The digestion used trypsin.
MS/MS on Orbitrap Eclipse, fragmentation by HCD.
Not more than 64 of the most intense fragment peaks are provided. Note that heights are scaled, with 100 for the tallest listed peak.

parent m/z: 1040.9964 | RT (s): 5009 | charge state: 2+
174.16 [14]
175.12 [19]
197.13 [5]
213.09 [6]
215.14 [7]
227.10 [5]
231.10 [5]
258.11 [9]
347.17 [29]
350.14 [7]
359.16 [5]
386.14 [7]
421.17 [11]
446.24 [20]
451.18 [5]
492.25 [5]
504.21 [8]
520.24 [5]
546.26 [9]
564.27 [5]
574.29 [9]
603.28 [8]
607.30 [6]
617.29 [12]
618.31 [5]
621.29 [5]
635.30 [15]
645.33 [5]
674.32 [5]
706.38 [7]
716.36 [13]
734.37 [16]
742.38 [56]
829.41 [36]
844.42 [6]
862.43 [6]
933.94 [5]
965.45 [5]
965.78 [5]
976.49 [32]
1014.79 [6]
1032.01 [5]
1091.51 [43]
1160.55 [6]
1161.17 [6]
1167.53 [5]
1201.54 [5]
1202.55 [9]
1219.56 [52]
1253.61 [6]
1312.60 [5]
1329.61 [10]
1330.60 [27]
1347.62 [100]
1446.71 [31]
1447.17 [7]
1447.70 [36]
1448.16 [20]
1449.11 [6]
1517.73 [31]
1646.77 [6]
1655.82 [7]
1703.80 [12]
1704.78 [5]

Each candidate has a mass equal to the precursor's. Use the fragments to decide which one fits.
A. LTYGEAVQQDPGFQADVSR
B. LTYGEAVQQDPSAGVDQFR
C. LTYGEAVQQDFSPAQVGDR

C, sequence LTYGEAVQQDFSPAQVGDR. Matches among the b and y ions: 18 for A, 18 for B and 23 for C.

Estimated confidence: near certain
Peak identities:
ion	m/z
y1	175.12
y3	347.17
y4	446.24
y5	574.29
y6	645.33
y7	742.38
y8	829.41
y9	976.49
y10	1091.51
y10++	546.26
y11	1219.56
y12	1347.62
y12++	674.32
y13	1446.71
y14	1517.73
y15	1646.77
y16	1703.80
y17++	933.94
b2	215.14
b5	564.27
b6	635.30
b7	734.37
b8	862.43
y11-NH3	1202.55
y12-H2O	1329.61
y12-NH3	1330.60
b2-H2O	197.13
b6-H2O	617.29
b7-H2O	716.36
b8-H2O	844.42
a6	607.30
precursor-H2O++	1032.01
internal-GEA	258.11
internal-YGE	350.14
internal-YGEA	421.17
internal-TYGE	451.18
y13 M+1	1447.70